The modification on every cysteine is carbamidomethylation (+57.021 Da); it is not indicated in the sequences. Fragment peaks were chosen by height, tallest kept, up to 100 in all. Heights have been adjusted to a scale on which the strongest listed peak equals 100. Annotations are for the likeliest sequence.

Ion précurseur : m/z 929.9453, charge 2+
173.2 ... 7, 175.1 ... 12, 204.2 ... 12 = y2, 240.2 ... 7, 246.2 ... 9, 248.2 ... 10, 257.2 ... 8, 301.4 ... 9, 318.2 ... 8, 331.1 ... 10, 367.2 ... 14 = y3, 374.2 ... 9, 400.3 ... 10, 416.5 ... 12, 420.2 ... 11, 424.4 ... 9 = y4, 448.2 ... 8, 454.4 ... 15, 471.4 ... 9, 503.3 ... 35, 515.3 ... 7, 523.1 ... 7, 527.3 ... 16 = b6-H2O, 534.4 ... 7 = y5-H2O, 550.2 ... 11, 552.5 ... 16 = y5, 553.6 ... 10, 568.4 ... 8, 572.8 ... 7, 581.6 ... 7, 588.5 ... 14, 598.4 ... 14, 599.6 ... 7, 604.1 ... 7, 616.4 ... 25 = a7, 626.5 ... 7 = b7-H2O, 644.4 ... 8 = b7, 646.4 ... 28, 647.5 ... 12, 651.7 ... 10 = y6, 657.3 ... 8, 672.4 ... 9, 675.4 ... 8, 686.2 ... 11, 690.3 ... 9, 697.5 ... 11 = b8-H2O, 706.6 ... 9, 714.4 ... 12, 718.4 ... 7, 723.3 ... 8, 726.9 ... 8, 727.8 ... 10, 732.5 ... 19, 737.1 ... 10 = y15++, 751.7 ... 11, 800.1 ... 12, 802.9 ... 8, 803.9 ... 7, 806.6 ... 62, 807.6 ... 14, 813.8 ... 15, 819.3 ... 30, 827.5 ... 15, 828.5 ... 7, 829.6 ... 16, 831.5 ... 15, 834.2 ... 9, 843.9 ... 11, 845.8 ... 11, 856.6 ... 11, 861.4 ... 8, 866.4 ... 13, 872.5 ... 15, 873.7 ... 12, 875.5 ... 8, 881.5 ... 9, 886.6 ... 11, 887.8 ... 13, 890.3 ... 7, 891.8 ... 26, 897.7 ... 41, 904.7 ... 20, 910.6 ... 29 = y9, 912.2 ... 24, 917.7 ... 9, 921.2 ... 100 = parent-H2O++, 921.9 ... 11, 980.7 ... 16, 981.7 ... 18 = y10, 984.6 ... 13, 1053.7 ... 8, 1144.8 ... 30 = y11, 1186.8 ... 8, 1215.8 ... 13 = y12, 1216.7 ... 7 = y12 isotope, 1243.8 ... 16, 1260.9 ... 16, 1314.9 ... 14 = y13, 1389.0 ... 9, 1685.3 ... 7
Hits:
1) AAEDGTVAYAGSDVKGYGK, very strong, 99%
Modifications: none
Elemental formula: C80H123N21O30
Precursor error: +0.8 ppm
Share of listed intensity explained: 26%
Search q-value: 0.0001
Precursor neutral mass: 1857.876 Da

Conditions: organism=Methylorubrum extorquens PA1. Peptides were generated by digestion with trypsin. Fragmentation by HCD; spectra measured on Orbitrap Fusion. Fragment m/z values are accurate only to about 0.5.